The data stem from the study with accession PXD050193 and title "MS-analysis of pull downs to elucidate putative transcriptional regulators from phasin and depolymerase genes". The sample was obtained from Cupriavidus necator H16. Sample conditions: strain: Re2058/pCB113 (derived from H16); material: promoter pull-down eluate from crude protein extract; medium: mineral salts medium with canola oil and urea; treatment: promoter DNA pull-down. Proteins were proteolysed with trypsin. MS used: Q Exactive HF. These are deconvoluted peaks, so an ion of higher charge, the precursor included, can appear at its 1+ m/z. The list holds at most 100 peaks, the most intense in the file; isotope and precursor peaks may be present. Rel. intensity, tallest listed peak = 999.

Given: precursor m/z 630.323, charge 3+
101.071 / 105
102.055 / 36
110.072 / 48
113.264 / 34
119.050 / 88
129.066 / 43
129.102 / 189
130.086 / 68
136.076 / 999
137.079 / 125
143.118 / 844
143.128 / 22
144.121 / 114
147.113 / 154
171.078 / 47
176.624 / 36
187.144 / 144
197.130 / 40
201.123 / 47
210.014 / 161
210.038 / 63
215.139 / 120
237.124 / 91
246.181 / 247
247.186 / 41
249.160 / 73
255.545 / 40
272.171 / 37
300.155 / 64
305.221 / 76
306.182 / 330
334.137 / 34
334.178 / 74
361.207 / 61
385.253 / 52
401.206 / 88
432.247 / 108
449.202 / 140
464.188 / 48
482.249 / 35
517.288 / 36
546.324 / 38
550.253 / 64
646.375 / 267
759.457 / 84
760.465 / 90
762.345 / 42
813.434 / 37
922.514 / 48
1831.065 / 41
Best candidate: [Carbamidomethyl]-LYDTQTSTYITLADVK (leaning)
Peak labels:
101.071,immonium Q
129.102,y1-H2O
130.086,y1-NH3
136.076,immonium Y
137.079,immonium Y iso1
143.118,a1
144.121,a1 iso1
147.113,y1
187.144,IT-CO internal
197.130,IT-H2O internal
215.139,IT internal
246.181,y2
247.186,y2 iso1
300.155,LAD internal
306.182,a2
334.178,b2
361.207,y3
401.206,TLAD internal
432.247,y4
449.202,b3
550.253,b4
646.375,y6
759.457,y7
762.345,b6-NH3
922.514,y8